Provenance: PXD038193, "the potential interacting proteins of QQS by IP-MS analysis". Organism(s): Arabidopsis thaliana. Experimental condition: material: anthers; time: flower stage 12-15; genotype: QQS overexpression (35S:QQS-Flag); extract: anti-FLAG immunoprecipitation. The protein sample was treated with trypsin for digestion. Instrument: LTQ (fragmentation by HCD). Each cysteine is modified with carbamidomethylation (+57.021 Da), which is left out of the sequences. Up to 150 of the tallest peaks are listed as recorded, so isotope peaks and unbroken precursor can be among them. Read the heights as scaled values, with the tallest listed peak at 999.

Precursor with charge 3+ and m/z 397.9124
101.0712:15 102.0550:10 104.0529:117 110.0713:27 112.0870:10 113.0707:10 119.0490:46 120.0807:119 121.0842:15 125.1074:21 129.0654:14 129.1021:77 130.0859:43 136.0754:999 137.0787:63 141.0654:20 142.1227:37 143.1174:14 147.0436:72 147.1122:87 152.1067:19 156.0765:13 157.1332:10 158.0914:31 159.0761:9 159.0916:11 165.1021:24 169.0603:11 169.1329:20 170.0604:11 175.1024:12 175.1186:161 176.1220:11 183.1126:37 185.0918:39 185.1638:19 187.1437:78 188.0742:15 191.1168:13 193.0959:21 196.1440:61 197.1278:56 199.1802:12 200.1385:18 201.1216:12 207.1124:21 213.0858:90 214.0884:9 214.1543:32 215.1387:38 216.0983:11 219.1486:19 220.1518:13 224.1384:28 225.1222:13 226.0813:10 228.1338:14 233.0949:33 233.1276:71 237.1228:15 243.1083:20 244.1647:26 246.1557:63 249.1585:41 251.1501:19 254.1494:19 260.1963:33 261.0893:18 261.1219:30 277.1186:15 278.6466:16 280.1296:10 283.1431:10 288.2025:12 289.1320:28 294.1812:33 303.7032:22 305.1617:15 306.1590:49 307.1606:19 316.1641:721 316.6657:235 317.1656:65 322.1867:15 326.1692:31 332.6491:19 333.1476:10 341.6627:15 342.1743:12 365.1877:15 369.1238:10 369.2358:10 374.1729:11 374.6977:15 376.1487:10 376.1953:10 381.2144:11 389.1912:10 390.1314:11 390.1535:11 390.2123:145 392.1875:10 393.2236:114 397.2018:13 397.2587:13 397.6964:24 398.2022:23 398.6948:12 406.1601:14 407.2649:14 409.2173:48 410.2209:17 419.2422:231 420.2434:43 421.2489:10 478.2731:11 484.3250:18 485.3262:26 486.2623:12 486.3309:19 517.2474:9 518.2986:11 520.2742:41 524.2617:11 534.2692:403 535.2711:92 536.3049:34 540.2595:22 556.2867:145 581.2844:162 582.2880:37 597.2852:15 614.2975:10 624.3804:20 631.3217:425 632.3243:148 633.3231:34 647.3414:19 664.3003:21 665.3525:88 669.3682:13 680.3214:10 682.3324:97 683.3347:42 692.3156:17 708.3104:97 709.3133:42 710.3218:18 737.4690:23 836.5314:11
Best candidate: LNQVLVQHIK (confidence 0.90)
Modifications: none; Mass error: +1.5 ppm; Intensity explained: 5%; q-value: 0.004; Order not fixed by the main ion series: L1-N2, V6-H8
Fragment assignments: 101.0712 -> immonium Q, 110.0713 -> immonium H, 129.1021 -> y1-H2O, 130.0859 -> y1-NH3, 147.1122 -> y1, 200.1385 -> a2, 228.1338 -> b2, 260.1963 -> y2, 369.2358 -> y6++, 624.3804 -> y5, 737.4690 -> y6, 836.5314 -> y7